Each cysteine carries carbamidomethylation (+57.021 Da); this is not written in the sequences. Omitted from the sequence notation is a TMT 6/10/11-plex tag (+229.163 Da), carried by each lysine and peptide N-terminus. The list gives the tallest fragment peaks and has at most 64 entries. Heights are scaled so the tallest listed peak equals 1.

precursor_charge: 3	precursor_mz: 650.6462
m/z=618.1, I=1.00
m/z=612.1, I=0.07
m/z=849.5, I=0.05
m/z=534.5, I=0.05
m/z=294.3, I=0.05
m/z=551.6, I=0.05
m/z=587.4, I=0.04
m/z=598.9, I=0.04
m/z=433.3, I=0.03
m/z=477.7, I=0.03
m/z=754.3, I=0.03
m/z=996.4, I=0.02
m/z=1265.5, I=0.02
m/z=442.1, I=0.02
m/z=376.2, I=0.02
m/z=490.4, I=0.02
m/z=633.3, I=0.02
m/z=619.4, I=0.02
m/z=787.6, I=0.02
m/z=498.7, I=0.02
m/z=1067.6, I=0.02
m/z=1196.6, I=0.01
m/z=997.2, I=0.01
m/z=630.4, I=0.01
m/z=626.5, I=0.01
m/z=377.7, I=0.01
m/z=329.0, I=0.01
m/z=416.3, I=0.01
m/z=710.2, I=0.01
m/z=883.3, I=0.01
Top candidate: DSGSSSVFAES[+79.9663]PGGK
Match probability: 99%
Alternative assignments: none close
Mods: phosphorylation on S11
Elemental formula: C74[13C]8H131N18[15N]2O32P
Bonds covered: 8 of 14
Order not shown by the fragments: D1-V7
Fragment matches: 294.3 [y4^2+]; 376.2 [y1]; 433.3 [y2]; 442.1 [y6^2+]; 477.7 [y7^2+]; 490.4 [y3]; 534.5 [b9^2+]; 551.6 [y8^2+]; 587.4 [y4]; 598.9 [b10^2+]; 618.1 [precursor-H3PO4^3+]; 633.3 [b11-H3PO4^2+]; 849.5 [b7]; 996.4 [b8]; 997.2 [b8 M+1]; 1067.6 [b9]; 1196.6 [b10]; 1265.5 [b11-H3PO4]

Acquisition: The sample material stems from Mus musculus. The peptides result from digestion with trypsin. Instrument = Orbitrap Fusion; fragmentation = CID. Fragment tolerance: 0.5 m/z.